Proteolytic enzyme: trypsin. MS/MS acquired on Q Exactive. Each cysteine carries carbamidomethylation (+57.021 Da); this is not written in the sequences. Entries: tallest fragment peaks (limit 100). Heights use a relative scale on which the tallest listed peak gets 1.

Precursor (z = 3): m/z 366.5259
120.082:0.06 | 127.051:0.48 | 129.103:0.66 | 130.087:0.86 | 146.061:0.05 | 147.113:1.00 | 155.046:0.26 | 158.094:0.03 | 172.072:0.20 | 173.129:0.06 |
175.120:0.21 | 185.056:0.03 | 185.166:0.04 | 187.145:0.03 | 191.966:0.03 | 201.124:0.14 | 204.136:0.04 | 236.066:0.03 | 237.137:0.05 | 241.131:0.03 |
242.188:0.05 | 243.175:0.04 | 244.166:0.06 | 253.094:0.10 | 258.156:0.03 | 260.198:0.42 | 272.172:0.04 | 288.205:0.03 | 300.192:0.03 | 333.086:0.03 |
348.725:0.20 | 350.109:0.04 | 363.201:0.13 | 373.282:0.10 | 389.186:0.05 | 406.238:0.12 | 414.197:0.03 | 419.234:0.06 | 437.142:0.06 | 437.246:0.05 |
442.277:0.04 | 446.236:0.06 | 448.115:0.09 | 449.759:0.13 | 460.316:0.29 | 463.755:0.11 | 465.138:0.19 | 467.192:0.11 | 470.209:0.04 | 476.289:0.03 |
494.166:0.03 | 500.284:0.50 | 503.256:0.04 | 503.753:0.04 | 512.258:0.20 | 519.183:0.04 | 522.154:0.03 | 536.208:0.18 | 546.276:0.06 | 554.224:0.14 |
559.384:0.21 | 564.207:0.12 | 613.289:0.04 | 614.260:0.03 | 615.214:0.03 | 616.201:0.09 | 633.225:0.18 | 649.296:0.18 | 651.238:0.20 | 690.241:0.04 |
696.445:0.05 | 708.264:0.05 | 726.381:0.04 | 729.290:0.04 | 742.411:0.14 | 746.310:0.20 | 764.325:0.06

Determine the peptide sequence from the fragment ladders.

The precursor sits at m/z 366.5259 with charge 3+, so the neutral mass is 1096.556 Da.

y series read C-terminus first; origin at water plus a proton (19.018):
y1 147.113: +128.095 = K
y2 260.198: +113.085 = L/I
y3 373.282: +113.084 = L/I
y4 460.316: +87.034 = S
y5 559.384: +99.068 = V
y6 696.445: +137.061 = H
How far from the last y ion to MH+? 401.12 = an unassigned stretch

From these steps alone: {401.12}HVSLLK. Each L may be isoleucine.

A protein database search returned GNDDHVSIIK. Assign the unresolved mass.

401.12: GNDD, 401.118 by calculation
Its calculated mass is 1096.551 Da, and the precursor gives 1096.556.

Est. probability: 99%
Marked peaks: y1-18 at 129.103; y1-17 at 130.087; y1 at 147.113; b2-17 at 155.046; b2 at 172.072; SI-28 internal at 173.129; y3^2 at 187.145; SI internal at 201.124; HV internal at 237.137; y2-18 at 242.188; y2-17 at 243.175; DH internal at 253.094; y2 at 260.198; VSI internal at 300.192; y6^2 at 348.725; y3 at 373.282; y7^2 at 406.238; y4 at 460.316; y8^2 at 463.755; DDHV internal at 467.192; y9-17^2 at 512.258; b5-17 at 522.154; y5 at 559.384; y6 at 696.445; b7-17 at 708.264